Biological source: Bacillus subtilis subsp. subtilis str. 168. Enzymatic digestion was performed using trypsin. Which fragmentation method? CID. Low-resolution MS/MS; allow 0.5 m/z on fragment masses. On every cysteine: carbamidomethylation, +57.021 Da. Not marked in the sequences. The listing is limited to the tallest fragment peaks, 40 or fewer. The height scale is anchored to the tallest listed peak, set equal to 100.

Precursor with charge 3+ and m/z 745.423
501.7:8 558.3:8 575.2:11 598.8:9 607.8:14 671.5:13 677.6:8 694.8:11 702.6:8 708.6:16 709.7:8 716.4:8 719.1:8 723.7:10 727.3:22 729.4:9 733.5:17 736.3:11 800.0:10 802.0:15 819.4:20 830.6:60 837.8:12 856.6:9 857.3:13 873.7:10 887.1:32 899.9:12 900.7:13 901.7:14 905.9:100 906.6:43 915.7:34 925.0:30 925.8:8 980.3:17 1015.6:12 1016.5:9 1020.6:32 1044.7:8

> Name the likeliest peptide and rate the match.
GFAEGLGITRIVNSPTFTIIK
Posterior probability: 0.99

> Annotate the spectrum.
501.7: b10++, 575.2: b6+, 607.8: b12++ or y11-H2O++, 677.6: y19+++, 694.8: y12++, 708.6: b14++, 727.3: b8-H2O+, 802.0: y14++, 819.4: y7+, 830.6: y15++, 887.1: y16++, 915.7: y17++, 980.3: y18++, 1015.6: y19++, 1020.6: y9+, 1044.7: b20++

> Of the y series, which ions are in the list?
y7, y9, y12, y14, y15, y16, y17, y18 and y19.

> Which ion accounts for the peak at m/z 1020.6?
Ion y9+ is the peak at m/z 1020.6: the last 9 residues (NSPTFTIIK), charge 1+.

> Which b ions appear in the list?
b6, b10, b14 and b20.